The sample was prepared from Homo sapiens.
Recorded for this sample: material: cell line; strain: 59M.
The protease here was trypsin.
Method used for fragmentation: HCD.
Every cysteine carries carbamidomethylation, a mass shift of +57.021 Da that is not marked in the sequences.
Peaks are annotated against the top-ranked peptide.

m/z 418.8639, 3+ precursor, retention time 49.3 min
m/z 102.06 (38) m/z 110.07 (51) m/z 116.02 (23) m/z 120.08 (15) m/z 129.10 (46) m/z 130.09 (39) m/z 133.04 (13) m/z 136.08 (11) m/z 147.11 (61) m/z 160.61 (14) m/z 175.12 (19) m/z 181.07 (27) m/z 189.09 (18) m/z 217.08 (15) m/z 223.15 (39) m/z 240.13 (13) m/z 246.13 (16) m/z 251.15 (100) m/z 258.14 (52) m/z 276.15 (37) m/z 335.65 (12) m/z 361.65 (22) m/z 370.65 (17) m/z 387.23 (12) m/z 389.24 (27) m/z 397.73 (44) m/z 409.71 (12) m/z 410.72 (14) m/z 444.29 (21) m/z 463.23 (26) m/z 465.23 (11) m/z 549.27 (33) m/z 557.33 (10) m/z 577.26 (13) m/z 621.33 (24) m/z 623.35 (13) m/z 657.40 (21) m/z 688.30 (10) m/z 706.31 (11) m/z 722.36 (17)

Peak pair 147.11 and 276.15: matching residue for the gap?
The gap comes to 129.04. The residue that fits is glutamate (E), residue mass 129.04.

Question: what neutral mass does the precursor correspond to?
1253.570 Da, i.e. (m/z − 1.00728) × 3.

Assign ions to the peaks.
E immonium (102.06), H immonium (110.07), y(1)-H2O (129.10), y(1)-NH3 (130.09), C(cam) immonium (133.04), y(1) (147.11), a(2) (223.15), b(2) (251.15), y(2)-H2O (258.14), y(2) (276.15), y(3) (389.24), b(4) (463.23), y(4) (549.27), b(6)-H2O (688.30), b(6) (706.31)

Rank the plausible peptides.
HLPDNECIEK
P(correct): 0.99
Could also be: none found

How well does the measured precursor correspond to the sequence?
Calculated m/z 418.8643 implies an error of -0.9 ppm.